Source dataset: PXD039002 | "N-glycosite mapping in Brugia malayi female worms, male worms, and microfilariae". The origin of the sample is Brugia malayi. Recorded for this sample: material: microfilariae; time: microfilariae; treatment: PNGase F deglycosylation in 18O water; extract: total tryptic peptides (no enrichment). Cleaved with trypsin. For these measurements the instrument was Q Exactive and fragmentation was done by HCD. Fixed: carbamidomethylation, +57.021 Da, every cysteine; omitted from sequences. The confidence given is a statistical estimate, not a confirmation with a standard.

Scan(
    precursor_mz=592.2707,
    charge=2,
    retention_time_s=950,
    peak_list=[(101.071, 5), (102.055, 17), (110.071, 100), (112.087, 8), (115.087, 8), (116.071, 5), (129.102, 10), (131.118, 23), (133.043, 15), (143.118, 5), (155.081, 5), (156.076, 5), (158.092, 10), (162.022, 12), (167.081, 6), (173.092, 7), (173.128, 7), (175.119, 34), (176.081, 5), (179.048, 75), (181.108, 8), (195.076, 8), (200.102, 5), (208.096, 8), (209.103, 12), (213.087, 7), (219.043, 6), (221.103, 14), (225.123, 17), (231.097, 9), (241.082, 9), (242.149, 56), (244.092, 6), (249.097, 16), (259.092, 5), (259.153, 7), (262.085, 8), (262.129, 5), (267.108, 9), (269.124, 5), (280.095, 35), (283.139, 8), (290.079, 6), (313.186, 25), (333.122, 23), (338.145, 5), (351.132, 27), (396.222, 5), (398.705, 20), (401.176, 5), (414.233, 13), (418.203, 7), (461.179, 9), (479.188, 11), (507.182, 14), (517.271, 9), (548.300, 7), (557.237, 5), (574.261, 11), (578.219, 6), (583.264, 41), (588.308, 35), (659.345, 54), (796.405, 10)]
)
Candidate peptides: {"EEEHAAVNER": "almost certain"}
PTMs: none
Chemical formula: C47H74N16O20
Calculated mass: 1182.5265 Da
Error: +0.3 ppm
Explained intensity: 47%
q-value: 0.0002
From protein: Bm5950, isoform a (Bm5950, A0A0J9XPZ5)
Location: 679-688
Protein's organism: Brugia malayi
Observed mass: 1182.527 Da
Residues whose order the peaks leave open: N8-E9
Peak annotations:
| m/z | ion |
|---|---|
| 175.119 | y1+ |
| 418.203 | y3+ |
| 517.271 | y4+ |
| 588.308 | y5+ |
| 659.345 | y6+ |
| 796.405 | y7+ |
| 398.705 | y7++ |
| 259.092 | b2+ |
| 158.092 | y1-NH3+ |
| 401.176 | y3-NH3+ |
| 241.082 | b2-H2O+ |
| 507.182 | b4-H2O+ |
| 578.219 | b5-H2O+ |
| 102.055 | a1+ |
| 231.097 | a2+ |
| 583.264 | prec-H2O++ |
| 242.149 | internal AAV |
| 338.145 | internal EHA |
| 110.071 | imm. H |
| 112.087 | imm. R-NH3 |